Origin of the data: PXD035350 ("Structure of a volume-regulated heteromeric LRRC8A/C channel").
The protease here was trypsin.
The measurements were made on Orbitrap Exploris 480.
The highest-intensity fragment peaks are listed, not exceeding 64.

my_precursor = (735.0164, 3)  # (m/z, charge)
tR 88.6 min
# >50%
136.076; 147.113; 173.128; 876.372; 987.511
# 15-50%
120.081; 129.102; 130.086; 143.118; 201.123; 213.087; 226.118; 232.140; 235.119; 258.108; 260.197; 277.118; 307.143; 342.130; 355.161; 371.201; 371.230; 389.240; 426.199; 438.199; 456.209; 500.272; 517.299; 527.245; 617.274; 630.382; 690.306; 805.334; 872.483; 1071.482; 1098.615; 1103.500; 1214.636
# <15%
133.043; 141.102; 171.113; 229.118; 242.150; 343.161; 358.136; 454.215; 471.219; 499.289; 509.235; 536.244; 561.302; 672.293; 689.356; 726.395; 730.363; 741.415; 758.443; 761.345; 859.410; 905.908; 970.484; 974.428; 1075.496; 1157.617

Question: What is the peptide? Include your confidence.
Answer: SITC[Carbamidomethyl]NKVESLPDELYFC[Carbamidomethyl]K - secure

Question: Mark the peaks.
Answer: imm. F at 120.08; y1-H2O at 129.10; y1-NH3 at 130.09; imm. C(cam) at 133.04; imm. Y at 136.08; y1 at 147.11; a2 at 173.13; b2 at 201.12; y2 at 307.14; int(PDE) at 342.13; y3 at 454.22; y8^2 at 536.24; y4 at 617.27; y5 at 730.36; y7 at 974.43; y8 at 1071.48